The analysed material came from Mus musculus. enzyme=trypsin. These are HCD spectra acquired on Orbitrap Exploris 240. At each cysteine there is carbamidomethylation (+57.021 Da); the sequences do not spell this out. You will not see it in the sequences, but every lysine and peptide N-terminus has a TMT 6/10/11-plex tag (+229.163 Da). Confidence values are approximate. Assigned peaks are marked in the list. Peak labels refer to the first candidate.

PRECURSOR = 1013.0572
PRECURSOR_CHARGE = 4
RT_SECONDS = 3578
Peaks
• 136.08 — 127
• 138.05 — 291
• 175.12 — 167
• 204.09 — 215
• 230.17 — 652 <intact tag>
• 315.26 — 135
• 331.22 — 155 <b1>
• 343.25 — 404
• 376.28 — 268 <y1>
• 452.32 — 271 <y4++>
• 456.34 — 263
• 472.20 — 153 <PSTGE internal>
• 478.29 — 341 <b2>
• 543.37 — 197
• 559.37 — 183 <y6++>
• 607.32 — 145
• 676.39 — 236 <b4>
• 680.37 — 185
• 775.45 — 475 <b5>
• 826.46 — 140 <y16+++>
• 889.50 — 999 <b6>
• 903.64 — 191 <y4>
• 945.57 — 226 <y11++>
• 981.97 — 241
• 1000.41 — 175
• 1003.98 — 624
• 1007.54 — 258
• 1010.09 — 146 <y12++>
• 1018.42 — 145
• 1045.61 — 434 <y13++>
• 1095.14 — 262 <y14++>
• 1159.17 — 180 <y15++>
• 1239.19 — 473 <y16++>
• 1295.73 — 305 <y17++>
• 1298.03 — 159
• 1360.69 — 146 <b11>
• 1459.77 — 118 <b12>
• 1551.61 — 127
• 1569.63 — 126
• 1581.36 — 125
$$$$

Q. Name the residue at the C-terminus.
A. K = lysine.

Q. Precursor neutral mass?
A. A neutral mass of 4048.200 Da follows from (m/z − 1.00728) × 4.

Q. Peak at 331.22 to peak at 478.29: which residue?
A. With a residue mass of 147.07, phenylalanine (F) matches the gap of 147.07.

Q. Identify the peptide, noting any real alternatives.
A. TFPTVNPSTGEVICQVAEGNKEDVDKAVK (0.99)